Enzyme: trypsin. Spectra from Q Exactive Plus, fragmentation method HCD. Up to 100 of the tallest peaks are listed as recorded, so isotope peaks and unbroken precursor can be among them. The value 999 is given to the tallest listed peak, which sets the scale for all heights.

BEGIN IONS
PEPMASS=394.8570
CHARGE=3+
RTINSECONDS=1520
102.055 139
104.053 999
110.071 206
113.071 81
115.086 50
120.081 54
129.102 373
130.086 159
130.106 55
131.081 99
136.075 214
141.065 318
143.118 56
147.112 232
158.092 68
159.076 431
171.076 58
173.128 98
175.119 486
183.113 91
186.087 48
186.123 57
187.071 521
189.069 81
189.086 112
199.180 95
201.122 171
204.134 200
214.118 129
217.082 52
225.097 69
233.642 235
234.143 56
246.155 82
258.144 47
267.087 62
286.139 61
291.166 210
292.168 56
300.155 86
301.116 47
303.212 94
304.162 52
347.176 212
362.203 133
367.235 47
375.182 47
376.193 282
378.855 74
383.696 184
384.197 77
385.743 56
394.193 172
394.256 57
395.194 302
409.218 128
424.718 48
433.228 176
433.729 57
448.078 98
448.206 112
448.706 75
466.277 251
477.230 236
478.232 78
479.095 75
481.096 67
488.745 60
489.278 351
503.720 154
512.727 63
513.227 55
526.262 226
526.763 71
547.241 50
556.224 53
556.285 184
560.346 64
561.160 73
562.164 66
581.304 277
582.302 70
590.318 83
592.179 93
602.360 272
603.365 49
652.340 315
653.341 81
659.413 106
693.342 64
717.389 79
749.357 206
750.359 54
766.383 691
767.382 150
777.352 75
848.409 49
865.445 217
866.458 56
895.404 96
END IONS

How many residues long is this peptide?
A total of 10 residues.

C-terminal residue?
Arginine, written R.

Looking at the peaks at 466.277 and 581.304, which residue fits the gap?
The gap amounts to 115.027; the matching residue is aspartate (D) at residue mass 115.027.

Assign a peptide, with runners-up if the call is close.
MGEVNADYKR (99%)

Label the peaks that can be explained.
imm E at 102.055; imm M at 104.053; imm Y at 136.075; y1-NH3 at 158.092; y1 at 175.119; b2 at 189.069; y3 2+ at 233.642; y3 2+ 13C at 234.143; int(GEV) at 286.139; int(NAD) at 301.116; y2 at 303.212; y6-NH3 2+ at 375.182; y6 2+ at 383.696; y6 2+ 13C at 384.197; y7-NH3 2+ at 424.718; y7 2+ at 433.228; y7 2+ 13C at 433.729; y3 at 466.277; int(ADYK) at 478.232; y8-H2O 2+ at 488.745; y9 2+ at 526.262; y9 2+ 13C at 526.763; y4 at 581.304; y4 13C at 582.302; y5 at 652.340; y5 13C at 653.341; y6-NH3 at 749.357; y6-NH3 13C at 750.359; y6 at 766.383; y6 13C at 767.382; y7 at 865.445

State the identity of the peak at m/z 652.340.
The peak at m/z 652.340 is y5: the last 5 residues (ADYKR), charge 1+.

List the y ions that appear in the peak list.
y1, y2, y3, y4, y5, y6, y7 and y9.